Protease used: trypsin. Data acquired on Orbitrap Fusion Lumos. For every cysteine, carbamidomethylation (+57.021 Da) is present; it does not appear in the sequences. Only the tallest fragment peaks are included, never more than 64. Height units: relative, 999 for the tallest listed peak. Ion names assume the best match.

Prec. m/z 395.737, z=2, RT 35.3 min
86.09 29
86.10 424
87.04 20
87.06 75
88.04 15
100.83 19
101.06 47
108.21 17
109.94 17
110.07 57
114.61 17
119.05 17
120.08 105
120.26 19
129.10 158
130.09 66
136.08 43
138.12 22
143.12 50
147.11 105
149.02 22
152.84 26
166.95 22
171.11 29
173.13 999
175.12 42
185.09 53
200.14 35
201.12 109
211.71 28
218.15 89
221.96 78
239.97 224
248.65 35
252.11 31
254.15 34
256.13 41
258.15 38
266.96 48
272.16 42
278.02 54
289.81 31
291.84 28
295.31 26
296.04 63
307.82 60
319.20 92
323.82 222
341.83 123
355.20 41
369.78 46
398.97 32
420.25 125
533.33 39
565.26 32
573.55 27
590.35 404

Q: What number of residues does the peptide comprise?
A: 8 residues.

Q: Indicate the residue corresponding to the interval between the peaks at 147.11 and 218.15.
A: The gap amounts to 71.04; the matching residue is alanine (A) at residue mass 71.04.

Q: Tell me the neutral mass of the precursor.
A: 789.459 Da, from (m/z − 1.00728) × 2.

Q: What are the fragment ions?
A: 147.11 (y1 +K); 218.15 (y2 +A); 319.20 (y3 +T); 420.25 (y4 +T); 533.33 (y5 +I); 590.35 (y6 +G); 201.12 (b2 +SL); 258.15 (b3 +G); 129.10 (y1-18); 130.09 (y1-17); 200.14 (y2-18); 173.13 (a2); 143.12 (internal-LG-28); 171.11 (internal-LG); 254.15 (internal-GIT-18); 272.16 (internal-GIT); 86.10 (imm L/I)

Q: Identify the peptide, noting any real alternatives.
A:
1. SLGITTAK [99%]